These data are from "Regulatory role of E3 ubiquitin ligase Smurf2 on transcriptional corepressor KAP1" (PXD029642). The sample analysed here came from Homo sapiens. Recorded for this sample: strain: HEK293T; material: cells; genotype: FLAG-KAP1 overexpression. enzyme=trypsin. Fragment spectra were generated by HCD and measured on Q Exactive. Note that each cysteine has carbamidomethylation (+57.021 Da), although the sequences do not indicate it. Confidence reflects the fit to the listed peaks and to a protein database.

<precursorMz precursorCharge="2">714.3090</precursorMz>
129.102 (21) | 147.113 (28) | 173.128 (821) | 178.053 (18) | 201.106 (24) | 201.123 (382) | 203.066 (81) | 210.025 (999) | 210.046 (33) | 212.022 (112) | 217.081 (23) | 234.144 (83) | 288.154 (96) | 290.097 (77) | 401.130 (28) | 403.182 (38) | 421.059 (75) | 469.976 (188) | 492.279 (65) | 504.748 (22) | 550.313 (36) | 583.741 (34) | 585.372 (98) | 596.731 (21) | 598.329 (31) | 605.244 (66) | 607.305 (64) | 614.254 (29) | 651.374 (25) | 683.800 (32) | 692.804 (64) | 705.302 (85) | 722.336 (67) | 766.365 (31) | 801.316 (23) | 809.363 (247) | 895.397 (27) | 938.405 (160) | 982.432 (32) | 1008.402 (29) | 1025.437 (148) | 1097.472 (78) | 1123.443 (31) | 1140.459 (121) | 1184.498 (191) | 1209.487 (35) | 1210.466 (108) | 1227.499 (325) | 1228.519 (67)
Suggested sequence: SLSDSESDDSK(+43.01)SK (prob. 90%)
Modified residues: carbamylation on K11
Formula: C54H90N16O29
Share of listed intensity explained: 59%
Cleavages seen: 10 of 12
From protein: Chromobox protein homolog 3 (CBX3, Q13185)
Measured neutral mass: 1426.603 Da
Peak annotations: 173.128 a_2 | 201.123 b_2 | 1227.499 y_11 | 809.363 y_7 | 938.405 y_8 | 1025.437 y_9 | 1140.459 y_10 | 1210.466 y_11-NH3 | 288.154 b_3 | 705.302 parent-H2O²⁺ | 234.144 y_2 | 203.066 internal SD | 290.097 internal SDS | 722.336 y_6 | 605.244 y_11-H2O²⁺ | 492.279 y_4 | 607.305 y_5 | 403.182 b_4 | 1209.487 y_11-H2O | 1123.443 y_10-NH3 | 1008.402 y_9-NH3 | 614.254 y_11²⁺ | 147.113 y_1 | 217.081 internal SE | 129.102 y_1-H2O